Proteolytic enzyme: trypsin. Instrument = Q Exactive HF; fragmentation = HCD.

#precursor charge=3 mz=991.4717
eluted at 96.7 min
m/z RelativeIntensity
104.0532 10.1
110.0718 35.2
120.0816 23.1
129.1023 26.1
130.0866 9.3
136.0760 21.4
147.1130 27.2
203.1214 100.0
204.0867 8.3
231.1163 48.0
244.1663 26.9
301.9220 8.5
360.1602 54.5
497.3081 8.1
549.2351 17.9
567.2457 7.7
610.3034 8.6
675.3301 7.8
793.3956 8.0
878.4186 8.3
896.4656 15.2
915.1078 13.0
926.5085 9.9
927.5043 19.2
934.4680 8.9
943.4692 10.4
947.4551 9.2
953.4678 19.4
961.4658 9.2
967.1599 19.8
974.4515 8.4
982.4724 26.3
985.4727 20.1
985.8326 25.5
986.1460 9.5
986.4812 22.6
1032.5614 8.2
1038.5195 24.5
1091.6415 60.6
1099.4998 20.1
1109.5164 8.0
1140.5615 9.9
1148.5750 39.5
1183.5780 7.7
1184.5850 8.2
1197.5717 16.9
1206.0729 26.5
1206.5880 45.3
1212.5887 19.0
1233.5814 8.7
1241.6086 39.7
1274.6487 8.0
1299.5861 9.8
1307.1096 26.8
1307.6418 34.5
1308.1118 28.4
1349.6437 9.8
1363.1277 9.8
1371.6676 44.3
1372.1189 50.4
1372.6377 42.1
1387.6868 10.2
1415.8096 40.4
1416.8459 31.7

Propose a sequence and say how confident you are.
* MVEMADGYAVDRAITHLNNNFMFGQK (high)

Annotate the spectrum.
imm(M): 104.0532
imm(H): 110.0718
imm(F): 120.0816
y1-H2O+: 129.1023
y1-NH3+: 130.0866
imm(Y): 136.0760
y1+: 147.1130
a2+: 203.1214
b2+: 231.1163
b3+: 360.1602
y5+: 610.3034
y11++: 675.3301
y16++: 953.4678
y8+: 985.4727
y8+ M+1: 986.4812
y18++: 1038.5195
y9+: 1099.4998
y20++: 1148.5750
y21-NH3++: 1197.5717
y21++: 1206.0729
y10+: 1212.5887
y22++: 1241.6086
y23++: 1307.1096
y11+: 1349.6437
y24-NH3++: 1363.1277
y24++: 1371.6676